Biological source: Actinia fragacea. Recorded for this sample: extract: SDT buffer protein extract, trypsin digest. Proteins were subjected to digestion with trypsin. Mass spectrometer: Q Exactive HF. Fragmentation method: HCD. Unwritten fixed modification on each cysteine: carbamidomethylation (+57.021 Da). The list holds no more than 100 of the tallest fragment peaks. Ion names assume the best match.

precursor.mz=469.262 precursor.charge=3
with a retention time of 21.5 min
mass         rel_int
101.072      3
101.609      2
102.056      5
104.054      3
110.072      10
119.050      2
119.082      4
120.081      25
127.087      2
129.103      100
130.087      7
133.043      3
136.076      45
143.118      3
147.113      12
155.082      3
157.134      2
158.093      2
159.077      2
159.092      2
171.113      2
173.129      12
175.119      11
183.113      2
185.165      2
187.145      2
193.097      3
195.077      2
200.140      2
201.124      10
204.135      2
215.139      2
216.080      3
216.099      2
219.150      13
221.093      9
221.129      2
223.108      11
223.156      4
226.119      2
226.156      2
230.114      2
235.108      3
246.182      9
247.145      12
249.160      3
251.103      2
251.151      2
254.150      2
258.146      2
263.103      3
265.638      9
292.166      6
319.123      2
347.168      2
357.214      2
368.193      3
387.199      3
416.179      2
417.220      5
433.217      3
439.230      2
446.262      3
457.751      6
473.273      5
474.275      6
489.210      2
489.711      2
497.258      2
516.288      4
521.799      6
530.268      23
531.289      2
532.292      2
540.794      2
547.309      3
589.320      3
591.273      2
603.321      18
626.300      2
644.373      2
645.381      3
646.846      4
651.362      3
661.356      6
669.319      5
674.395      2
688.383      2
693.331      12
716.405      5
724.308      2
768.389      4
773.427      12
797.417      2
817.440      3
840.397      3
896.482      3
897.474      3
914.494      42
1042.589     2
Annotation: 102.056 [imm(E)], 129.103 [y1-18], 130.087 [y1-17], 136.076 [imm(Y)], 147.113 [y1], 173.129 [a2], 183.113 [b2-18], 201.124 [b2], 246.182 [y2], 254.150 [int(PGV)], 357.214 [y3-18], 368.193 [int(PGVN)], 416.179 [int(NTAE)], 446.262 [y4], 457.751 [y9(2+)], 474.275 [b4-18], 521.799 [y10(2+)], 547.309 [y5], 646.846 [y12(2+)], 661.356 [y6], 817.440 [y8], 896.482 [y9-18], 897.474 [y9-17], 914.494 [y9], 1042.589 [y10]
Likeliest peptide: ISYKPGVNTAEVK
Assignment confidence: firm, 99%
Mods: none
Molecular formula: C63H104N16O20
Calculated mass: 1404.7613 Da
Backbone bonds with an ion: 10 of 12
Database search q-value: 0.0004
From protein: Uncharacterized protein LOC116297142 (LOC116297142, A0A6P8I937)
Protein positions: 78-90
Measured neutral mass: 1404.764 Da
Residues the ladder does not order: G6-V7, A10-E11